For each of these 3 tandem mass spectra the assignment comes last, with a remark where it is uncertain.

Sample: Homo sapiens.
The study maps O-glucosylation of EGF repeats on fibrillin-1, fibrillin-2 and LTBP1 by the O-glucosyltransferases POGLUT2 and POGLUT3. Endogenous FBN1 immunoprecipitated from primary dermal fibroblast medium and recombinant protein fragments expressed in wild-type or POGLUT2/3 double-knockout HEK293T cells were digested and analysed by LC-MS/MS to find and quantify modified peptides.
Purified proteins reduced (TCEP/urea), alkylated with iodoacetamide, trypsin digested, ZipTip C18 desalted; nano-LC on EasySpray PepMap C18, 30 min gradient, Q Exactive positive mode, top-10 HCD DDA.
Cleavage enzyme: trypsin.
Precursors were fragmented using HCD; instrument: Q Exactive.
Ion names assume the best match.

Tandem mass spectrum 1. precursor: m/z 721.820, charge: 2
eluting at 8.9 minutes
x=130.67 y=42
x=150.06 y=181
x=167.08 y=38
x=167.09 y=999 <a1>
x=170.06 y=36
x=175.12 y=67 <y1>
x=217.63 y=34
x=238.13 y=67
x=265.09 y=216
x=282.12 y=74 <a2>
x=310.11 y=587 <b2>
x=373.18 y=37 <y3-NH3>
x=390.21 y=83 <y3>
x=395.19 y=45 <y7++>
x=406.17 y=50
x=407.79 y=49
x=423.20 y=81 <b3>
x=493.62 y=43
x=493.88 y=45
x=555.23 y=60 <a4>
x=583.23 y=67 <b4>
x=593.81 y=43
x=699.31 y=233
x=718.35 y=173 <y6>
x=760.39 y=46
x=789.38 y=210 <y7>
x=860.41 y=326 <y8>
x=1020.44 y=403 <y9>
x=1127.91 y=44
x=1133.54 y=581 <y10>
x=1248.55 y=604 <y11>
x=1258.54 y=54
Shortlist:
- (cam)-HDLC(cam)AAAQENTR, leaning, 70%
- H(cam)DLC(cam)AAAQENTR, doubtful, 20%
The doubt is over which residue is modified.

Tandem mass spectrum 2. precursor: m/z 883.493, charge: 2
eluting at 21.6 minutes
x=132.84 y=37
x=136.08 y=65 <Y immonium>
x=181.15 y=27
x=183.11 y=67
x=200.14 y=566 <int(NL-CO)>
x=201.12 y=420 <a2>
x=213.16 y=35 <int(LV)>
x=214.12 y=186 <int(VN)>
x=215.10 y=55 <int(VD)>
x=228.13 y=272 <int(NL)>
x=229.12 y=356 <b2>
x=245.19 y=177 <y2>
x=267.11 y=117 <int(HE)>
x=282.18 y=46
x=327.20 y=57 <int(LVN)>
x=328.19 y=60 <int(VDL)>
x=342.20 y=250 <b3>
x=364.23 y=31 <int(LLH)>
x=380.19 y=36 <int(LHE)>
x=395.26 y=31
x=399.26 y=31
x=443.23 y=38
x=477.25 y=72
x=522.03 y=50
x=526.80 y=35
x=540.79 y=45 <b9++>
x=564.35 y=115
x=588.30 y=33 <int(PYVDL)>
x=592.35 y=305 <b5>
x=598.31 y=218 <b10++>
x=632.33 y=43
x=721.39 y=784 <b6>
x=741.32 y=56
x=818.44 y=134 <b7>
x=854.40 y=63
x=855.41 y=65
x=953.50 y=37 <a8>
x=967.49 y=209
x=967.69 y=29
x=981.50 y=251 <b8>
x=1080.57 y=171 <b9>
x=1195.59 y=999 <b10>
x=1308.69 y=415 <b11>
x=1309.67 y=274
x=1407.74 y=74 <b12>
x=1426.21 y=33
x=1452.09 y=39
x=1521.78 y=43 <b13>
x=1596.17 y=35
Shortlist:
- DLLLHEPYVDLVNLL, confident, 99%

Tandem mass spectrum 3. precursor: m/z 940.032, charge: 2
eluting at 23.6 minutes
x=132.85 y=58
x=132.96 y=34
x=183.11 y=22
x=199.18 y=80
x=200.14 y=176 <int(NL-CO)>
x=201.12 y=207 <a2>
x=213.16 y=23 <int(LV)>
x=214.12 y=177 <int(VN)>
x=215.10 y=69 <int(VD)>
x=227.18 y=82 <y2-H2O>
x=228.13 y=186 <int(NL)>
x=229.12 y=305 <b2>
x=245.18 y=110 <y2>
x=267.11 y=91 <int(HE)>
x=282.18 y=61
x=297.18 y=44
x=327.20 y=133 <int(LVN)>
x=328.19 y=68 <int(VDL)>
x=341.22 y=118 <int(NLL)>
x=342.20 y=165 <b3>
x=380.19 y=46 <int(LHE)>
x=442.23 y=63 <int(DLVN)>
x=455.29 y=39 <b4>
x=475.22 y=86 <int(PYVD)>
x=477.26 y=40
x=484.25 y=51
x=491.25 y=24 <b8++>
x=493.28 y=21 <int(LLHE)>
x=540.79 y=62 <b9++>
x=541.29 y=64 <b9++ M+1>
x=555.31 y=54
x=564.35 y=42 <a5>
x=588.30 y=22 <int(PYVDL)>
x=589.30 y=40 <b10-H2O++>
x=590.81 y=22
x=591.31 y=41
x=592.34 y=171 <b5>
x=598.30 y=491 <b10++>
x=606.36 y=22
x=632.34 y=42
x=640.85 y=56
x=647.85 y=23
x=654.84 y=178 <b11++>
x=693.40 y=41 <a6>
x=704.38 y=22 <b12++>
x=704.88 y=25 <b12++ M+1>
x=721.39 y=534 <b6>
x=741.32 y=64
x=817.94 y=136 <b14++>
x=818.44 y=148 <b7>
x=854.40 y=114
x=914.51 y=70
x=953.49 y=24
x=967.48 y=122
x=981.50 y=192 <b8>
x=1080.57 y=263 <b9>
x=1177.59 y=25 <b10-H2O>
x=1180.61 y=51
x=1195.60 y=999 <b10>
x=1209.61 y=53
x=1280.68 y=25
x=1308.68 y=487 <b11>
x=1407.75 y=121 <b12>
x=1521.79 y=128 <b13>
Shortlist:
- DLLLHEPYVDLVNLLL, confident, 99%